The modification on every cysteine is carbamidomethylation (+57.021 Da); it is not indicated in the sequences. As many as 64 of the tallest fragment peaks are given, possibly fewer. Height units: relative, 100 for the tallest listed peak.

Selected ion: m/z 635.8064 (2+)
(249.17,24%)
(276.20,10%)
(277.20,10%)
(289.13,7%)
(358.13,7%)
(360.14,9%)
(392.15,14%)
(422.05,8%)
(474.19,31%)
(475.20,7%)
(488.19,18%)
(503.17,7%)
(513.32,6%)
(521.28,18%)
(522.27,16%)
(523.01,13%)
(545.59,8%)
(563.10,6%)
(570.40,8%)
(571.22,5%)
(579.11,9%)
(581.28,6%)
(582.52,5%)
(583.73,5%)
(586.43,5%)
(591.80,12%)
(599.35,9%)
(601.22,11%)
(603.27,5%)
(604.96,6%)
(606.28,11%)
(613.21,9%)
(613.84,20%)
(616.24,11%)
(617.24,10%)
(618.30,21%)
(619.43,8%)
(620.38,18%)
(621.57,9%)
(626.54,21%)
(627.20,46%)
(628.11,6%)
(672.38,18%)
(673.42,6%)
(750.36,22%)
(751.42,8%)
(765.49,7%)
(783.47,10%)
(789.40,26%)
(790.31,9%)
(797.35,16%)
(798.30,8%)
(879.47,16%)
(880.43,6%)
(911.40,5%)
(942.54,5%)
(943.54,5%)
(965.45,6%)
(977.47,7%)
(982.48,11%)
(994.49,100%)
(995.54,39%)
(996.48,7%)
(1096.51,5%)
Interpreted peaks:
289.13 → y2 +NR
360.14 → y3 +A
474.19 → y4 +N
750.36 → y6 +LY
879.47 → y7 +E
994.49 → y8 +D
277.20 → b2 +YI
392.15 → b3 +D
521.28 → b4 +E
797.35 → b6 +LY
911.40 → b7 +N
982.48 → b8 +A
1096.51 → b9 +N
977.47 → y8-17
503.17 → b4-18
616.24 → b5-18
965.45 → b8-17
249.17 → a2
627.20 → parent-18(2+)
475.20 → y4 isotope
751.42 → y6 isotope
798.30 → b6 isotope
880.43 → y7 isotope
995.54 → y8 isotope
First choice: YIDELYNANR (confidence 0.99)
Modified residues: none
Molecular formula: C56H83N15O19
Calculated monoisotopic mass: 1269.5990 Da
Backbone bonds with an ion: 7 of 9
Protein: S-adenosylmethionine decarboxylase proenzyme (speD, P0A7F7)
Protein positions: 38-47
Residues the ladder does not order: Y1-I2, L5-Y6

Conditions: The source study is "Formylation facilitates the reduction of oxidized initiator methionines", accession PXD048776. Sample species: Escherichia coli. Sample details: method: C18 nanoLC, Orbitrap Fusion Lumos, positive mode, DDA CID. The proteins were cleaved with trypsin. Fragmentation mode: CID. Fragment m/z values are accurate only to about 0.5.